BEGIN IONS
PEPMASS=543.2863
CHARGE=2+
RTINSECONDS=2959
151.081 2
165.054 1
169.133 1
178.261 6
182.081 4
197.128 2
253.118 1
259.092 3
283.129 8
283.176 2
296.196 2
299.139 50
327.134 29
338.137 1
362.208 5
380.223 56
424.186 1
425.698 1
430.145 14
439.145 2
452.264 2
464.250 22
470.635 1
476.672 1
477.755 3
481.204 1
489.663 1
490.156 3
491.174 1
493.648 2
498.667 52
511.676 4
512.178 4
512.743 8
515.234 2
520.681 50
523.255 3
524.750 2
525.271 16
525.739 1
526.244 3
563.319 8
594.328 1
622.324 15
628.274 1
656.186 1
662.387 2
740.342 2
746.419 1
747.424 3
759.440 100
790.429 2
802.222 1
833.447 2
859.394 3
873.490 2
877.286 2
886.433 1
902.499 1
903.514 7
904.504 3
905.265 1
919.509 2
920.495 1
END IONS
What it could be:
- YYPVVPGKY - 0.99
Modified residues: none
Elemental formula: C55H76N10O13
Calculated mass: 1084.5593 Da
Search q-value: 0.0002
From protein: Filamin-C (FLNC, Q14315)
Measured neutral mass: 1084.558 Da
Peak assignments: {"169.13": "int PV-CO", "182.08": "y1", "197.13": "int PV", "283.18": "int PGK", "296.20": "int PVV", "299.14": "a2", "327.13": "b2", "380.22": "y7 2+", "424.19": "b3", "464.25": "y4", "523.26": "b4", "563.32": "y5", "594.33": "a5", "622.32": "b5", "662.39": "y6", "759.44": "y7"}

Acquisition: This one is from Homo sapiens. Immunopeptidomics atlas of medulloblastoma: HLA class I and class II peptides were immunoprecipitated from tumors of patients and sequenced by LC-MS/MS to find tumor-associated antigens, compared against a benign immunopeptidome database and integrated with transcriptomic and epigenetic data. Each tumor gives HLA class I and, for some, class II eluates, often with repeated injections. The spectra come from peptides that were not subjected to protease digestion. The measurements used Orbitrap Fusion Lumos as the mass spectrometer and CID for fragmentation.